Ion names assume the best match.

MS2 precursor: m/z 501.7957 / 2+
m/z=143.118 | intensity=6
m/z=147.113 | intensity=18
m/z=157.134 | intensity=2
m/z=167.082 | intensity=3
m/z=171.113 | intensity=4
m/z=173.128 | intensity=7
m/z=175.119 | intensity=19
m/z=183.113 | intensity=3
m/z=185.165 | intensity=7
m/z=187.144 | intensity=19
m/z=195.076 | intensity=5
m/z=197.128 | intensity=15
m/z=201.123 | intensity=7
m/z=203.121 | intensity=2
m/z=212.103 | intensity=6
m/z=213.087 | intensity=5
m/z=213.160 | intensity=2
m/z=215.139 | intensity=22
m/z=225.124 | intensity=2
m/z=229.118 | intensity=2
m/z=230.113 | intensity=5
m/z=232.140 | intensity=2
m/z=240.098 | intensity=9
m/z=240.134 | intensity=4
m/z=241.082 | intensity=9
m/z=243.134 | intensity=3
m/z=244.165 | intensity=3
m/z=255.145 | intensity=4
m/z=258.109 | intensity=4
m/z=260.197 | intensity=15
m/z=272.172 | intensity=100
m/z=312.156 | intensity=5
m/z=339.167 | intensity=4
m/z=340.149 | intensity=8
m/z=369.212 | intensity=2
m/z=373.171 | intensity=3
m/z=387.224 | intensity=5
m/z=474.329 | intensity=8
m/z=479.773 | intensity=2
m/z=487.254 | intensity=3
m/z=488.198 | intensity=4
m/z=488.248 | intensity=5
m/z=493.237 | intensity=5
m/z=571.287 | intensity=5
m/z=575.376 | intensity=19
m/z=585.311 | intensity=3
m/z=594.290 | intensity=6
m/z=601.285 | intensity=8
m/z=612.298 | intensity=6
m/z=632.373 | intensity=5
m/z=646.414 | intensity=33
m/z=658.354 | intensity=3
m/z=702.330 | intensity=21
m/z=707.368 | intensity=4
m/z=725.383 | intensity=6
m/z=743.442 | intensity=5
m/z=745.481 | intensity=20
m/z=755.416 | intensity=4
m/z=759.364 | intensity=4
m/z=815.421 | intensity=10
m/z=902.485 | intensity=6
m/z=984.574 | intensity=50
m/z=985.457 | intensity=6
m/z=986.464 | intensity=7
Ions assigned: 147.113 = y1; 230.113 = a2; 240.098 = b2-H2O; 241.082 = b2-NH3; 258.109 = b2; 260.197 = y2; 339.167 = b3-H2O; 340.149 = b3-NH3; 387.224 = int ATTL; 474.329 = y4; 575.376 = y5; 612.298 = b6-H2O; 646.414 = y6; 725.383 = b7-H2O; 745.481 = y7
Match: QEVATTLLK, secure, 99%
Monoisotopic mass: 1001.5757 Da
Error: +1.1 ppm
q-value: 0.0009
Organism: Mus musculus
Observed mass: 1001.577 Da
Order not fixed by the main ion series: Q1-E2, T6-L7

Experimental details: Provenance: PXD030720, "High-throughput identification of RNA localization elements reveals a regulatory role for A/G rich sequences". The biological source of the sample is Mus musculus. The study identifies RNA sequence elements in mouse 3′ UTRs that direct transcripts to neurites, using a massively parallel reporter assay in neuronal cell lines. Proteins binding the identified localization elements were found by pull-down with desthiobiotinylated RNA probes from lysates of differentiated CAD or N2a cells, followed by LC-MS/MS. Desthiobiotinylated in vitro transcribed RNA probes on streptavidin beads incubated with differentiated CAD or N2a cell lysate; eluates TCA-precipitated, microwave-assisted trypsin digestion; nanoAcquity UPLC with Q Exactive, HCD; MaxQuant label-free. Sample details: material: RNA pull-down eluate from differentiated neuronal cell lysate; extract: desthiobiotinylated RNA affinity purification. The sample was digested using trypsin. Instrument of acquisition: Q Exactive HF. The peak lists were processed by MaxQuant, which moves fragments of known charge to their 1+ m/z.